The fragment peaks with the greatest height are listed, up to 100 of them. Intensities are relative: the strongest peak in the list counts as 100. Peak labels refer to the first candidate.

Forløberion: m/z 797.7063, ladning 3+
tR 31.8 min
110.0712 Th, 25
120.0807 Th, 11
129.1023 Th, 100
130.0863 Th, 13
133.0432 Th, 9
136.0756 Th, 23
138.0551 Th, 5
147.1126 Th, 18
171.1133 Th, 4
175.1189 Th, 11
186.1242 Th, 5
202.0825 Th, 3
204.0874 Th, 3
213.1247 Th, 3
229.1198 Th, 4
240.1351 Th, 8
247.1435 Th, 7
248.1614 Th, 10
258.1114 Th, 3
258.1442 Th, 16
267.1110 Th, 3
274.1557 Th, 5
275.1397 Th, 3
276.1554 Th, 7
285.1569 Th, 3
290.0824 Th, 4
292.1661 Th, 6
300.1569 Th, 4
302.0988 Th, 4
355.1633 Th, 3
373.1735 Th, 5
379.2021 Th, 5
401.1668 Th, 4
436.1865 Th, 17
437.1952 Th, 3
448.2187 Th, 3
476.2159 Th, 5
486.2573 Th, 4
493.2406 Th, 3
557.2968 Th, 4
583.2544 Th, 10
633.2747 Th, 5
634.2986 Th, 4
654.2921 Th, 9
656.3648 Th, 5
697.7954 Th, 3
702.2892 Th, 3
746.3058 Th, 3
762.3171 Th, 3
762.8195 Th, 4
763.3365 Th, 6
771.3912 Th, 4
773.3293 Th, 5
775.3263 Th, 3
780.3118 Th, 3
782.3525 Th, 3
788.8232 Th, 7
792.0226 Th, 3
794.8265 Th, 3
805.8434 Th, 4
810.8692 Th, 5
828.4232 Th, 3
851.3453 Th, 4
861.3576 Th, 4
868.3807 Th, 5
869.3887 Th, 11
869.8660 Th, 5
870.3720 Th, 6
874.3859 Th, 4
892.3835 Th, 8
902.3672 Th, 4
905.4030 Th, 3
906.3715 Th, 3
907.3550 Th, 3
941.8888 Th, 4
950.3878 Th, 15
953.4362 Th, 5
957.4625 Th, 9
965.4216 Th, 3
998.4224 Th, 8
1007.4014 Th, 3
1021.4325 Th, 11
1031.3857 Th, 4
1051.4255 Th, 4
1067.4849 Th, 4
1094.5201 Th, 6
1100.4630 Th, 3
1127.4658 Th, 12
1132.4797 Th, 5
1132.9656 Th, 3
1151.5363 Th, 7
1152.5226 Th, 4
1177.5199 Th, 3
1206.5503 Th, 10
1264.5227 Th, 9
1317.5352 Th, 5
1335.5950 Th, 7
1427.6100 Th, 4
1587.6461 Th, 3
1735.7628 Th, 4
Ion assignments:
147.1126,y1 +K
248.1614,y2 +T
634.2986,y5 +EQE
763.3365,y6 +E
892.3835,y7 +E
1021.4325,y8 +E
1206.5503,y10 +GK
1335.5950,y11 +E
782.3525,y13^2 +EV
810.8692,y14^2 +G
1735.7628,y15 +N[+0.9840]
868.3807,y15^2
953.4362,y17^2 +AV
1067.4849,y19^2 +DI
258.1442,b2 +KE
373.1735,b3 +D
486.2573,b4 +I
557.2968,b5 +A
656.3648,b6 +V
771.3912,b7 +N[+0.9840]
828.4232,b8 +G
957.4625,b9 +E
129.1023,y1-18
130.0863,y1-17
874.3859,y7-18
240.1351,b2-18
355.1633,b3-18
792.0226,prec-17^3
300.1569,int. DIA
302.0988,int. N[+0.9840]GE
401.1668,int. VN[+0.9840]GE
Leading candidate: KEDIAVN[+0.9840]GEVEGKEEEEQETK, 99%
Mods: deamidation on N7 | Formula: C98H159N25O44 | Theoretical neutral mass: 2390.0973 Da | Precursor mass error: -0.1 ppm | Share of listed intensity explained: 42% | Bond coverage: 16 of 20 | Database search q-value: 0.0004 | Species: Oryctolagus cuniculus

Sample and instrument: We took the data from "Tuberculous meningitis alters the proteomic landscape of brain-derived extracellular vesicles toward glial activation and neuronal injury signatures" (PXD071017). The sample was obtained from Oryctolagus cuniculus. Brain tissue EVs isolated by differential centrifugation and size exclusion chromatography; SDS solubilization, trypsin/LysC digestion, C18 desalting; nanoLC-MS/MS on Orbitrap Exploris 240, 110 min gradient, label-free. Sample details: material: brain-derived extracellular vesicles. Protein cleavage by trypsin. The mass spectrometer used for acquisition was Orbitrap Exploris 240.